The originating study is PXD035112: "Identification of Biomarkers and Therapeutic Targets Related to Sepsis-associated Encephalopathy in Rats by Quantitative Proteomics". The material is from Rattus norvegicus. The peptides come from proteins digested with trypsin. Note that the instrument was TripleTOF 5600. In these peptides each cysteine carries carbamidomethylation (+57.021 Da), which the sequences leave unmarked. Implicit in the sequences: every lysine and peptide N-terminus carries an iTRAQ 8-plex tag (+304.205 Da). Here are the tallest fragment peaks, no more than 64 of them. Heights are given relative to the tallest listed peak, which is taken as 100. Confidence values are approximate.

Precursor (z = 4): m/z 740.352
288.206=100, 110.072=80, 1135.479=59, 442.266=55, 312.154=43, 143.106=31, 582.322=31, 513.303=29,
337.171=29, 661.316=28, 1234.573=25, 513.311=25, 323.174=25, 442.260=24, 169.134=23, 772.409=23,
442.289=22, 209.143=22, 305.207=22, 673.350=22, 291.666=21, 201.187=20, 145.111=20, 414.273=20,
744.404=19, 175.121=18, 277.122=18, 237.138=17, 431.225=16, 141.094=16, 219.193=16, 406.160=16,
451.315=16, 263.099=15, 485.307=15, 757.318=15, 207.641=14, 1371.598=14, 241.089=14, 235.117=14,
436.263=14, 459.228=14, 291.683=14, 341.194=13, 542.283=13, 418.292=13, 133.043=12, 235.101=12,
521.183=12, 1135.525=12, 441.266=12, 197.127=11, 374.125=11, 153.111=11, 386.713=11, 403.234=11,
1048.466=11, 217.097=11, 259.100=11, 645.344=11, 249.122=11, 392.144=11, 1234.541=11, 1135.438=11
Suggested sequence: HACVPVDFEEVHVSSNADEEDIR (confidence 0.99)
Modifications: only the fixed ones
Calculated mass: 2957.3768 Da
Cleavages seen: 13 of 22
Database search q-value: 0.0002
Protein's organism: Rattus norvegicus
Order not shown by the fragments: P5-D7, F8-V11, S15-D18
Peak identities:
175.12	y1
288.21	y2
403.23	y3
661.32	y5
1048.47	y9
1135.48	y10
1234.54	y11
1371.60	y12
442.27	b1
513.31	b2
673.35	b3
337.17	b3(2+)
772.41	b4
386.71	b4(2+)
542.28	b7(2+)
414.27	a1
485.31	a2
645.34	a3
169.13	internal-VP-CO
197.13	internal-VP
312.15	internal-PVD
392.14	internal-DFE
406.16	internal-FEE
459.23	internal-PVDF
110.07	imm. H
133.04	imm. C(cam)